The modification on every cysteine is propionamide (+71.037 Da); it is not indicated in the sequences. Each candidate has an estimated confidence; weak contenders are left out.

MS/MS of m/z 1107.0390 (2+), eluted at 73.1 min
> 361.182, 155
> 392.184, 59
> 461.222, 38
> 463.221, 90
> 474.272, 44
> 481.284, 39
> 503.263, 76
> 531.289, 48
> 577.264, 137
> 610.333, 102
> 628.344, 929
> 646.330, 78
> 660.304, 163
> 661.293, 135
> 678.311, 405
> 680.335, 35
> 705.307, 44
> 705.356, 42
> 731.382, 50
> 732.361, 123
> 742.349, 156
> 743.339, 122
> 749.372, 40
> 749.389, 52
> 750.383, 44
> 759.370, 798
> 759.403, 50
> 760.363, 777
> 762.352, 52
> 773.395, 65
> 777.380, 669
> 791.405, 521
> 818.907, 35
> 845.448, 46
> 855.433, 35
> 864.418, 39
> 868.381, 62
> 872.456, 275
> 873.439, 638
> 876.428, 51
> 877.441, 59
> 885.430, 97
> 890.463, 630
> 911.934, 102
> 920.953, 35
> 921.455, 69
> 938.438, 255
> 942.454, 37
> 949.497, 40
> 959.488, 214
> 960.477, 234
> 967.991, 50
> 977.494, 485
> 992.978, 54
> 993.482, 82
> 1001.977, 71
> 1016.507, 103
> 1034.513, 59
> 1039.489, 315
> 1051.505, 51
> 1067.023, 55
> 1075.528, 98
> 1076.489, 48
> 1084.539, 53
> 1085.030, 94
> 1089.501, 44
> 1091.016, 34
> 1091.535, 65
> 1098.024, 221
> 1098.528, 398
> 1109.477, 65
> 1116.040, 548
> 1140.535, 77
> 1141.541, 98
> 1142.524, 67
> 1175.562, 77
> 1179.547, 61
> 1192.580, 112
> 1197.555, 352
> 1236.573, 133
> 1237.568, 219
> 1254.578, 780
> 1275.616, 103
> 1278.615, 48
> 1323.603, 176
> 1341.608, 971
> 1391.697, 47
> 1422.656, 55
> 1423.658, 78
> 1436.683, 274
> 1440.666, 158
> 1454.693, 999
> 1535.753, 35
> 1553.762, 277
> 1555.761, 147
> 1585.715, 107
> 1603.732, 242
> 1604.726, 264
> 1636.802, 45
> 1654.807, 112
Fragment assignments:
- y3 +ADR, 361.182
- y4 +I, 474.272
- y5 +G, 531.289
- y6 +P, 628.344
- y7 +Y, 791.405
- y8 +M[Oxidation], 938.438
- y9 +T, 1039.489
- y10 +T, 1140.535
- y11 +G, 1197.555
- y12 +G, 1254.578
- y13 +S[Dehydrated], 1323.603
- y14 +L, 1436.683
- y15 +V, 1535.753
- y16 +T, 1636.802
- y16++, 818.907
- y19++ +YAN, 992.978
- b3 +DLY, 392.184
- b4 +A, 463.221
- b5 +N, 577.264
- b6 +T, 678.311
- b7 +V, 777.380
- b8 +L, 890.463
- b9 +S[Dehydrated], 959.488
- b10 +G, 1016.507
- b13 +GTT, 1275.616
- b14 +M[Oxidation], 1422.656
- b15 +Y, 1585.715
- y6-H2O, 610.333
- y7-H2O, 773.395
- y11-H2O, 1179.547
- y12-H2O, 1236.573
- y12-NH3, 1237.568
- b6-H2O, 660.304
- b6-NH3, 661.293
- b7-H2O, 759.370
- b7-NH3, 760.363
- b8-H2O, 872.456
- b8-NH3, 873.439
- b9-NH3, 942.454
- a7, 749.389
- precursor-H2O++, 1098.024
- precursor-NH3++, 1098.528
- y19++ iso1, 993.482
- y10 iso1, 1141.541
- b14 iso1, 1423.658
Top hit: DLYANTVLS[Dehydrated]GGTTM[Oxidation]YPGIADR
Chance of being right: 70%
Other contenders: DLYANTVLSGGT[Dehydrated]TM[Oxidation]YPGIADR (confidence 5%); another sequence or form (confidence 25%)
The site of the modification is ambiguous.
Observed mass: 2212.063 Da

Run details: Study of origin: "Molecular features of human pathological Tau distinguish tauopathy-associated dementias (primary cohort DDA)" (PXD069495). organism=Homo sapiens. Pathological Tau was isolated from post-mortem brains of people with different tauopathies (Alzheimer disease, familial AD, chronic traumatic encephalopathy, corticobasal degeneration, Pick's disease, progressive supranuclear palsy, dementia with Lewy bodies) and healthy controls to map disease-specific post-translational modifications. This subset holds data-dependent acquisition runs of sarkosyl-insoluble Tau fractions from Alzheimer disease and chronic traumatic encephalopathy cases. Sample details: material: cerebral cortex; clinical group: chronic traumatic encephalopathy; extract: sarkosyl-insoluble fraction. Digestion of the proteins employed trypsin. Instrument = timsTOF Pro.